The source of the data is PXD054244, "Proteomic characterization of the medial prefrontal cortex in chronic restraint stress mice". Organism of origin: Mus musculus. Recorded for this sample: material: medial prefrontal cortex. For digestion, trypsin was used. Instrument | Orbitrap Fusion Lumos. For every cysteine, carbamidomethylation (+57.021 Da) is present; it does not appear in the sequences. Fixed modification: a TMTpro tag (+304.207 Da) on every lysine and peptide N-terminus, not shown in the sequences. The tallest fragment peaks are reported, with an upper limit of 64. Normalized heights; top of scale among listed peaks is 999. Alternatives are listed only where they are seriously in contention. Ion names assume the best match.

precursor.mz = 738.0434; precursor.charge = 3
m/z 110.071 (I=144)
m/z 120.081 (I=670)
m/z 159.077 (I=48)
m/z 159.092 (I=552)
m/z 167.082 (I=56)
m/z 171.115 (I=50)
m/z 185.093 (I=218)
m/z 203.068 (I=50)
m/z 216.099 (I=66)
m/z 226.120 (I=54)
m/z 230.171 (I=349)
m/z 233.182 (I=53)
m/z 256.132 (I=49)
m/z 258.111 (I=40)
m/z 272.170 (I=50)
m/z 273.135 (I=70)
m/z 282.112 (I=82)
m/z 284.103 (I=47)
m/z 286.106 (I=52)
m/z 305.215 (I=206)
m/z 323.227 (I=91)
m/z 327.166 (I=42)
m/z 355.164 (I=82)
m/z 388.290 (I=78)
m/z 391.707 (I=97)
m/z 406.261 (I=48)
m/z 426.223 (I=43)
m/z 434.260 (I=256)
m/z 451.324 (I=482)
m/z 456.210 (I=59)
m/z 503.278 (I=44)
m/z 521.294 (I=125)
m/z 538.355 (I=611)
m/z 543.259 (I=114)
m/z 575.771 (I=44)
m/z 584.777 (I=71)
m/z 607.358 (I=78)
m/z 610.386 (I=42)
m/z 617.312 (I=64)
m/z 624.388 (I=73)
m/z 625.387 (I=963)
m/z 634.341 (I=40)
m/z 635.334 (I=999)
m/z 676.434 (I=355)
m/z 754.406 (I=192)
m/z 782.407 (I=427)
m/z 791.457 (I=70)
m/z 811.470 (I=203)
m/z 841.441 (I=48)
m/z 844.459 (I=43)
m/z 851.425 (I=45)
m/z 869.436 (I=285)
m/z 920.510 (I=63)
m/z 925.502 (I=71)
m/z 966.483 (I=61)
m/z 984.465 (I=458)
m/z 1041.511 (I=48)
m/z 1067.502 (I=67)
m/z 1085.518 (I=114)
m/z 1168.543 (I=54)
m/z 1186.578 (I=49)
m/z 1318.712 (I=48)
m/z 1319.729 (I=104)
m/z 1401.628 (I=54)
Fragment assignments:
imm. F 120.081
imm. W 159.092
SD internal 203.068
TN internal 216.099
intact tag 305.215
a1 406.261
b1 434.260
y1 451.324
b2-H2O 503.278
b2 521.294
y2 538.355
y3 625.387
b3 635.334
a4 754.406
b4 782.407
y4 811.470
a5 841.441
b5-H2O 851.425
b5 869.436
y5 925.502
b6 984.465
b7-H2O 1067.502
b7 1085.518
b8-H2O 1168.543
b8 1186.578
Assignment: ESNFSDTTTNWSSK
Match confidence: 99%
Modifications: only the fixed ones
Elemental formula: C83[13C]14H148N20[15N]4O34
Bonds covered: 13 of 13
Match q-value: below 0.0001
Observed mass: 2211.108 Da
Order not fixed by the main ion series: none